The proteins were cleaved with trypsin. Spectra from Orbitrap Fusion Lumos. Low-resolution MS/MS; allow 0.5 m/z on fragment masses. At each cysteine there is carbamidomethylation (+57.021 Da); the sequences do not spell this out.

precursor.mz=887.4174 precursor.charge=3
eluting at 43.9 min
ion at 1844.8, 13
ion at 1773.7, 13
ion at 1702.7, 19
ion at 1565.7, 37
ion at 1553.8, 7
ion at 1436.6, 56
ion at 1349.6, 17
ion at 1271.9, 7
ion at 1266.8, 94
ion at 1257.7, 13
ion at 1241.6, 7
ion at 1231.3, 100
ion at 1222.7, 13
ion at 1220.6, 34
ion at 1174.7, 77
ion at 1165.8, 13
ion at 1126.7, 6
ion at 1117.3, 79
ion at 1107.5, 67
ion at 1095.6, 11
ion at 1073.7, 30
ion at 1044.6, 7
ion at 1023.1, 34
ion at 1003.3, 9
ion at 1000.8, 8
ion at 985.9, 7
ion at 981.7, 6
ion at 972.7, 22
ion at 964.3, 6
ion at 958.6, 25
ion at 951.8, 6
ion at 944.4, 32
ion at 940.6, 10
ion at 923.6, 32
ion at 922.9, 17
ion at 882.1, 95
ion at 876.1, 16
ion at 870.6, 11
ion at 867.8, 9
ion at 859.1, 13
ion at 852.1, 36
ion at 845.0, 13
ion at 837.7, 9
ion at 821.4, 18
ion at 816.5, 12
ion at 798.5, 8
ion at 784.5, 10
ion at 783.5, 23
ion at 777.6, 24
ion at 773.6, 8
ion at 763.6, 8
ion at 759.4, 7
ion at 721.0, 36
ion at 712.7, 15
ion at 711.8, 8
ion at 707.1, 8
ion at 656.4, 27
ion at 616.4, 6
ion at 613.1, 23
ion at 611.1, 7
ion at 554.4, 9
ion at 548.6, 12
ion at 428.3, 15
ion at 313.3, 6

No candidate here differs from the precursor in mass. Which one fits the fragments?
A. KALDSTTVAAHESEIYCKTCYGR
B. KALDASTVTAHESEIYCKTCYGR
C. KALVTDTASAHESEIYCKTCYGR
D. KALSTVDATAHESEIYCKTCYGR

KALDSTTVAAHESEIYCKTCYGR, labeled A.

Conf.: confident, 99%
Fragment matches: [(944.4, "y_7"), (1107.5, "y_8"), (554.4, "y_8(2+)"), (1220.6, "y_9"), (611.1, "y_9(2+)"), (1349.6, "y_10"), (1436.6, "y_11"), (1565.7, "y_12"), (783.5, "y_12(2+)"), (1702.7, "y_13"), (852.1, "y_13(2+)"), (1773.7, "y_14"), (1844.8, "y_15"), (922.9, "y_15(2+)"), (972.7, "y_16(2+)"), (1023.1, "y_17(2+)"), (1073.7, "y_18(2+)"), (1117.3, "y_19(2+)"), (1174.7, "y_20(2+)"), (1231.3, "y_21(2+)"), (821.4, "y_21(3+)"), (1266.8, "y_22(2+)"), (845.0, "y_22(3+)"), (313.3, "b_3"), (428.3, "b_4"), (616.4, "b_6"), (816.5, "b_8"), (958.6, "b_10"), (1095.6, "b_11"), (548.6, "b_11(2+)"), (613.1, "b_12(2+)"), (721.0, "b_14(2+)"), (1553.8, "b_15"), (777.6, "b_15(2+)"), (859.1, "b_16(2+)"), (1003.3, "b_18(2+)"), (1165.8, "y_20-H2O(2+)"), (1257.7, "y_22-H2O(2+)"), (798.5, "b_8-H2O"), (711.8, "b_14-H2O(2+)"), (1044.6, "b_19-H2O(2+)"), (656.4, "y_5 or b_13(2+)")]